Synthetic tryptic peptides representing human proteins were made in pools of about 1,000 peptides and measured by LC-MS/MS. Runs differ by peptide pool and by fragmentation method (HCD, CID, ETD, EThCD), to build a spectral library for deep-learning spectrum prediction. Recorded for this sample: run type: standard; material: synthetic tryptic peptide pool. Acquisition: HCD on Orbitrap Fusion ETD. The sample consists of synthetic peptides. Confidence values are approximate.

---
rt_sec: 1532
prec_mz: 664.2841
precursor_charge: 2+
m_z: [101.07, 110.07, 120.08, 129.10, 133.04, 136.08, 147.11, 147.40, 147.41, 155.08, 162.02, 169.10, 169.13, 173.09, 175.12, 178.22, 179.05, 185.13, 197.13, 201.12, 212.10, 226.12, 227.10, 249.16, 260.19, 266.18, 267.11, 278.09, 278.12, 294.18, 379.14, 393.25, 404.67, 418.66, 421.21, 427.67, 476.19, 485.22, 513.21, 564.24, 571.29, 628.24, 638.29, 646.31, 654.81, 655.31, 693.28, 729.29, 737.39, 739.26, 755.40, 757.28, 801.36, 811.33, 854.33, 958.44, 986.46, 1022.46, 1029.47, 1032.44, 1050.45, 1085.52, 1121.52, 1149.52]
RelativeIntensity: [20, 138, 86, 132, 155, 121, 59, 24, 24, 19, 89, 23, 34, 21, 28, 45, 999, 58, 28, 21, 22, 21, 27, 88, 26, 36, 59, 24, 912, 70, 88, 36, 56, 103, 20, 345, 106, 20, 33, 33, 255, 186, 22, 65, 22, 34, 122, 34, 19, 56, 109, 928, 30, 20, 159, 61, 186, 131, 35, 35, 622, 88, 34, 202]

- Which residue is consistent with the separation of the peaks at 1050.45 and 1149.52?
  The spacing of 99.07 matches valine (V), whose residue mass is 99.07.

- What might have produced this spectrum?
  HEM[Oxidation]VDEPPVVC[Carbamidomethyl] 99%

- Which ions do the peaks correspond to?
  {"110.07": "H immonium", "133.04": "C(cam) immonium", "169.13": "int PV-CO", "179.05": "y1", "197.13": "int PV", "227.10": "int EP", "267.11": "b2", "278.12": "y2", "294.18": "int PPV", "379.14": "b6++", "393.25": "int PPVV", "418.66": "b7-H2O++", "427.67": "b7++", "476.19": "b8++", "485.22": "a4", "513.21": "b4", "564.24": "b5-CH4SO", "571.29": "y5", "628.24": "b5", "693.28": "b6-CH4SO", "729.29": "a6", "757.28": "b6", "854.33": "b7", "986.46": "b9-CH4SO", "1022.46": "a9", "1032.44": "b9-H2O", "1050.45": "b9", "1085.52": "b10-CH4SO", "1121.52": "a10", "1149.52": "b10"}